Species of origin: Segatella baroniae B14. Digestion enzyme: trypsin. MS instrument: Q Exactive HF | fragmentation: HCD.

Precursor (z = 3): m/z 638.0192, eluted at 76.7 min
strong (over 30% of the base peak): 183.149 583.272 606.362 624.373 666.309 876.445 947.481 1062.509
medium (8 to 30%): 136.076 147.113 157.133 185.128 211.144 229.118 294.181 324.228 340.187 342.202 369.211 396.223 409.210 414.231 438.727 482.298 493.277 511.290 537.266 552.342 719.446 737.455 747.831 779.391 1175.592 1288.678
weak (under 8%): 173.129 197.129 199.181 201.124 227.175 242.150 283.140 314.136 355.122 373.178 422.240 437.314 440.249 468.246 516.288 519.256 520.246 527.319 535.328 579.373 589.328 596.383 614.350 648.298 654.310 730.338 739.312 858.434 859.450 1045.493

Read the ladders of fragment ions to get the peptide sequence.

For the precursor at m/z 638.0192 in charge state 3+, the neutral mass is 1911.036 Da.

y ladder from the C-terminus, baseline water + proton = 19.018:
y1 147.113: +128.095 = K
y2 294.181: +147.068 = F
y3 409.210: +115.029 = D
y4 537.266: +128.056 = Q
y5 666.309: +129.043 = E
y6 779.391: +113.082 = L/I
y7 876.445: +97.054 = P
y8 947.481: +71.036 = A
y9 1062.509: +115.028 = D
y10 1175.592: +113.083 = L/I
y11 1288.678: +113.086 = L/I
From: last y ion; to: whole peptide (MH+); difference: 623.37 = an unresolved gap

Series: b; read from: N-terminus; start: a proton (1.007):
b2 185.128: +184.121 = a gap that may be A + L/I (this step gives no order)
b(n) 414.231: +229.103 = a gap that may be Q + T (this step gives no order)
b(n) 511.290: +97.059 = P
b(n) 624.373: +113.083 = L/I
b(n) 737.455: +113.082 = L/I

Sequence with mass gaps: [184.121 Da][229.103 Da]PLLLDAPLEQDFK. L = Leu or Ile.

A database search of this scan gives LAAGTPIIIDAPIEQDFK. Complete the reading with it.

184.121 = LA (calculated 184.121)
229.103 = AGT (calculated 229.106)
Total: 1911.035 Da calculated, 1911.036 Da from the precursor.

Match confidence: 0.99
Peak annotations:
- 876.445: y7
- 1062.509: y9
- 666.309: y5
- 947.481: y8
- 183.149: int PI-CO
- 624.373: b7
- 583.272: int PIEQD
- 606.362: b7-H2O
- 211.144: int PI
- 294.181: y2
- 438.727: y7 2+
- 719.446: b8-H2O
- 779.391: y6
- 1175.592: y10
- 324.228: int PII
- 737.455: b8
- 157.133: a2
- 229.118: int ID
- 537.266: y4
- 552.342: int PIIID
- 396.223: b5-H2O
- 185.128: b2
- 1288.678: y11
- 493.277: b6-H2O
- 414.231: b5
- 342.202: int IID
- 511.290: b6
- 409.210: y3
- 147.113: y1
- 340.187: int PIE
- 369.211: int GTPI
- 730.338: int PIEQDF
- 648.298: y5-H2O
- 468.246: int PIEQ
- 199.181: int II-CO
- 201.124: int ID-CO
- 437.314: int PIII
- 858.434: y7-H2O
- 519.256: y4-H2O
- 227.175: int II